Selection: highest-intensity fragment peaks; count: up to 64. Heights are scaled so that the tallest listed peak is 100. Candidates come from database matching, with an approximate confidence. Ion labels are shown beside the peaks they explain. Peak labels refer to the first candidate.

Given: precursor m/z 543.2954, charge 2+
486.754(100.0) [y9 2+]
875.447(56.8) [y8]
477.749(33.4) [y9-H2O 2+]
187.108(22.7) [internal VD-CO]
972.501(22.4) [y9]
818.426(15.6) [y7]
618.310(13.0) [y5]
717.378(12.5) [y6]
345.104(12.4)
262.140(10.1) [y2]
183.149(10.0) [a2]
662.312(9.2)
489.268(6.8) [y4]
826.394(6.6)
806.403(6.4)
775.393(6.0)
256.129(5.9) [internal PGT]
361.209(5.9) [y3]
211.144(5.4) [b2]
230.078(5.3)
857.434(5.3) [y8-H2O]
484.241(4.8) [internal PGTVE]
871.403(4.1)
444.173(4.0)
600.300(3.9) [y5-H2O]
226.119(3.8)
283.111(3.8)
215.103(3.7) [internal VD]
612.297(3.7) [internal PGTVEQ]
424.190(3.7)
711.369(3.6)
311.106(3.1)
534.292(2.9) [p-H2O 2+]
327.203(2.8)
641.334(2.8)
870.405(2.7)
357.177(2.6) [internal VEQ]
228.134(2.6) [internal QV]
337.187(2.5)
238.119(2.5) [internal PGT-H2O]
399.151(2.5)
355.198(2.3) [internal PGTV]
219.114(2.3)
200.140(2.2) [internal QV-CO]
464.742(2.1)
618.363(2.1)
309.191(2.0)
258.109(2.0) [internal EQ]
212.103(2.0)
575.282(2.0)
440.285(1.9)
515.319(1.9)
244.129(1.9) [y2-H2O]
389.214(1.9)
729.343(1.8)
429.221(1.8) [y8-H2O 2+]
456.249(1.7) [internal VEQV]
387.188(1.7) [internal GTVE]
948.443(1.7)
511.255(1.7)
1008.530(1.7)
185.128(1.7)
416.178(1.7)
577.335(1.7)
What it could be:
  LPGTVEQVDK - secure
Modified residues: none
Precursor mass error: -0.2 ppm
Intensity explained: 76%
Bond coverage: 8 of 9
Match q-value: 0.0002
Species: Chlorobaculum tepidum
Measured neutral mass: 1084.576 Da
Order not shown by the fragments: D9-K10
Probably mixed in: M(ox)YLSGEVDR, 2+, precursor 543.25. Ions: 311.11 b2; 389.21 y3; 424.19 b3; 575.28 y5; 662.31 y6; 775.39 y7

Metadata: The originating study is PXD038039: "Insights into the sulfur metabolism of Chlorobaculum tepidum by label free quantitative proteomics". Species sampled: Chlorobaculum tepidum TLS. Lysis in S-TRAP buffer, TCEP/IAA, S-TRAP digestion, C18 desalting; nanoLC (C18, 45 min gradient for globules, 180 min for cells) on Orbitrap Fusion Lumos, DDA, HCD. Recorded for this sample: material: extracellular sulfur globules; time: 20 hours post incubation. The protease used was trypsin. Fragmentation type: HCD.